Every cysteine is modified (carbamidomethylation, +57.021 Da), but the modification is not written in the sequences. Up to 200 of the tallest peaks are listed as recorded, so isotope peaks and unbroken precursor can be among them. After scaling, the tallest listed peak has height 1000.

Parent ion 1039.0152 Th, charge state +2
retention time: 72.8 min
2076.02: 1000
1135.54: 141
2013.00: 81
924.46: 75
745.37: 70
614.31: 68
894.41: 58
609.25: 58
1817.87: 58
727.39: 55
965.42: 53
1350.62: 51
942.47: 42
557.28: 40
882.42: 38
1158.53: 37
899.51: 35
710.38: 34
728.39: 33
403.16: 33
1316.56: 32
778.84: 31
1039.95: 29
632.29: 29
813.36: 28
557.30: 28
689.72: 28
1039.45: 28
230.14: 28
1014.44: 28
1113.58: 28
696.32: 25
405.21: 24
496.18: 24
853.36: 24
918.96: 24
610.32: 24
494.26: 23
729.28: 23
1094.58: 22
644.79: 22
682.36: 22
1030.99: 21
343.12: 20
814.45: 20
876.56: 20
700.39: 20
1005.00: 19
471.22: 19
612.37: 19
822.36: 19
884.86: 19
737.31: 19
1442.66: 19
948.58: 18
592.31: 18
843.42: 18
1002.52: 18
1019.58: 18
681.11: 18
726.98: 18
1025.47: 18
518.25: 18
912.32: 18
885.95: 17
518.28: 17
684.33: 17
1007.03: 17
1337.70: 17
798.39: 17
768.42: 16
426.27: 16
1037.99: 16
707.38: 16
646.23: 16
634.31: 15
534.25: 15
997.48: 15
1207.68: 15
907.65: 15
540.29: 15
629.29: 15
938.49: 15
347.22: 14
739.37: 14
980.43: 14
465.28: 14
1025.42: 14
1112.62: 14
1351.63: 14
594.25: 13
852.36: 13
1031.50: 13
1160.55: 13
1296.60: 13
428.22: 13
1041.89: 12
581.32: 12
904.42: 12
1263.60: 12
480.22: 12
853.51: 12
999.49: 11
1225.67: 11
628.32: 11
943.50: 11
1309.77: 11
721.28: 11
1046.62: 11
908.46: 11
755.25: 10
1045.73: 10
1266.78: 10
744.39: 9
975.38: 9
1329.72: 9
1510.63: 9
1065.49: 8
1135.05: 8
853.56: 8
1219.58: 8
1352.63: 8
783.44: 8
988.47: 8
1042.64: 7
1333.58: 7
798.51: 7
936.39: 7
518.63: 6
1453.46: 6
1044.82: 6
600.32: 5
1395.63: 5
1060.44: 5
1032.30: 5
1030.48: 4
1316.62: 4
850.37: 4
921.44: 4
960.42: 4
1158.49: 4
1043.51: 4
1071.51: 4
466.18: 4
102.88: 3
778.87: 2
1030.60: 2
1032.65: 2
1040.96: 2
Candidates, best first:
1) LSLQDAVSQGLIDQDM[Oxidation]ATR, 99%
Intensity explained: 21% | Bonds covered: 11 of 18 | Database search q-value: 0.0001 | Protein's organism: Bos taurus | Observed mass: 2076.016 Da | Residues whose order the peaks leave open: L1-L3, Q4-D5, D15-R19
Peaks accounted for: 557.30 (b(5)), 609.25 (y(5)), 610.32 (b(6)-H2O), 628.32 (b(6)), 632.29 (y(11) 2+), 710.38 (b(7)-NH3), 727.39 (b(7)), 728.39 (b(7) isotope), 737.31 (y(6)), 852.36 (y(7)), 882.42 (y(16) 2+), 924.46 (b(9)-H2O), 942.47 (b(9)), 965.42 (y(8)), 999.49 (b(10)), 1030.48 (parent-NH3 2+), 1094.58 (b(11)-H2O), 1112.62 (b(11)), 1135.54 (y(10)), 1207.68 (b(12)-H2O), 1225.67 (b(12)), 1263.60 (y(11)), 1333.58 (y(12)-NH3), 1350.62 (y(12)), 1351.63 (y(12) isotope), 1352.63 (y(12) 2nd isotope)

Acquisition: Sample organism: Bos taurus. Digestion of the proteins employed trypsin. For these measurements the instrument was timsTOF Pro.